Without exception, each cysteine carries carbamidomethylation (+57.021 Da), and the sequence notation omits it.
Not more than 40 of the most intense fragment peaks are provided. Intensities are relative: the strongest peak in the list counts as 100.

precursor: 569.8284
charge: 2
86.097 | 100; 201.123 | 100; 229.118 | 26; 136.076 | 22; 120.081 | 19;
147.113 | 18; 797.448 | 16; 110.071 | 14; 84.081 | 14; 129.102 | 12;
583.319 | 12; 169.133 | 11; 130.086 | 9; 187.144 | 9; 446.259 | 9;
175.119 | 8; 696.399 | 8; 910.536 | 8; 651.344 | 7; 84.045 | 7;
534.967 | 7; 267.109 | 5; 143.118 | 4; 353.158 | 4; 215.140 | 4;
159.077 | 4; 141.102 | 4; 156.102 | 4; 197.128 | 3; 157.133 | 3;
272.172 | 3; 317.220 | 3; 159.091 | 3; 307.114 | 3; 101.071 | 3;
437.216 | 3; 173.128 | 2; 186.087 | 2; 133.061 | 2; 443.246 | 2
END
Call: DILTLHEGIK - very high, 99%
Modified residues: none | Mass error: +2.5 ppm | Share of listed intensity explained: 77% | Backbone bonds with an ion: 7 of 9 | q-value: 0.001
Matched peaks:
- 147.113: y1
- 317.220: y3
- 446.259: y4
- 583.319: y5
- 696.399: y6
- 797.448: y7
- 910.536: y8
- 229.118: b2
- 443.246: b4
- 129.102: y1-H2O
- 130.086: y1-NH3
- 201.123: a2
- 187.144: int LT-CO
- 197.128: int LT-H2O
- 215.140: int LT
- 267.109: int HE
- 437.216: int LHEG
- 84.045: immonium E-H2O
- 84.081: immonium K-NH3
- 86.097: immonium L/I
- 110.071: immonium H

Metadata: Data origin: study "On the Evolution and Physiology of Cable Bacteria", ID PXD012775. Derived from Candidatus Electronema. Metaproteomics of freshwater sediment enriched in the cable bacterium Candidatus Electronema sp. GS, used to support genome-based models of sulfide oxidation, carbon fixation and long-distance electron transport. Lysate aliquots were solubilized in water or 20–100% formic acid to depolymerize resistant proteins before label-free proteomics. Sample details: material: freshwater sediment enrichment lysate. Protease used: trypsin. Tandem mass spectra were obtained on Q Exactive. Peaks come from MaxQuant's processed lists, in which most multiply charged fragments are given as 1+.